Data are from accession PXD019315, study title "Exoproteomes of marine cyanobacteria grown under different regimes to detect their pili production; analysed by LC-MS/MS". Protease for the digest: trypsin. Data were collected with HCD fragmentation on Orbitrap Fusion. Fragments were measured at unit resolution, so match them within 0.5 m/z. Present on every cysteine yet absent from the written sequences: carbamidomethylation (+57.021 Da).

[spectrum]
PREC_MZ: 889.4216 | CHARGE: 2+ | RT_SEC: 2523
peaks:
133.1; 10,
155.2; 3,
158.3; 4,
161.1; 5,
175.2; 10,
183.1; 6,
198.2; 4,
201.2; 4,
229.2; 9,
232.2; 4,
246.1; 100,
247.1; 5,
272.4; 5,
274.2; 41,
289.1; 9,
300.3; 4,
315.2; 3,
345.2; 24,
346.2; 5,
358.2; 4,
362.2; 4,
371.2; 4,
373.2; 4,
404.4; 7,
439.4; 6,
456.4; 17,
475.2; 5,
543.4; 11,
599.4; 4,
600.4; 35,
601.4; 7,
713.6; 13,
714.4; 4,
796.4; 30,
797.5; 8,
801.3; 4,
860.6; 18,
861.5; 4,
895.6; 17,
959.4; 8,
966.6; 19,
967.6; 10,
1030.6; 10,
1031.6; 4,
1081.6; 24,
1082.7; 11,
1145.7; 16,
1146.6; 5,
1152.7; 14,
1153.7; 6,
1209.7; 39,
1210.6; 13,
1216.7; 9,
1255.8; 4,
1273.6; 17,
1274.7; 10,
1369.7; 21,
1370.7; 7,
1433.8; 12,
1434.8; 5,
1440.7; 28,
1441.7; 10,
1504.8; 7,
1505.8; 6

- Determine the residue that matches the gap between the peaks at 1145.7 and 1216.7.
  With a residue mass of 71.0, alanine (A) matches the gap of 71.0.

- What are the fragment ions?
  133.1 → a(1)
158.3 → y(1)-NH3
175.2 → y(1)
229.2 → y(2)-NH3
246.1 → y(2) or a(2)
274.2 → b(2)
345.2 → b(3)
439.4 → y(4)-NH3
456.4 → y(4)
543.4 → y(5)
600.4 → y(6)
601.4 → y(6)+i
713.6 → y(7)
714.4 → y(7)+i
801.3 → b(8)-H2O
860.6 → y(8)
861.5 → y(8)+i
1030.6 → y(10)
1031.6 → y(10)+i
1145.7 → y(11)
1146.6 → y(11)+i
1216.7 → y(12)
1255.8 → y(13)-H2O
1273.6 → y(13)
1274.7 → y(13)+i
1433.8 → y(14)
1434.8 → y(14)+i

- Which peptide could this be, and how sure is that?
  CIACGADAVM[Oxidation]IGSPIAR
Chance of being right: 85%
Other possibilities: CLACGADAVM[Oxidation]IGSPIAR, 15%

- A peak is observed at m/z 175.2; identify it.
  The identity of the m/z 175.2 peak is y(1): the last residue (R), charge 1+.

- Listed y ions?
  y1, y4, y5, y6, y7, y8, y10, y11, y12, y13 and y14.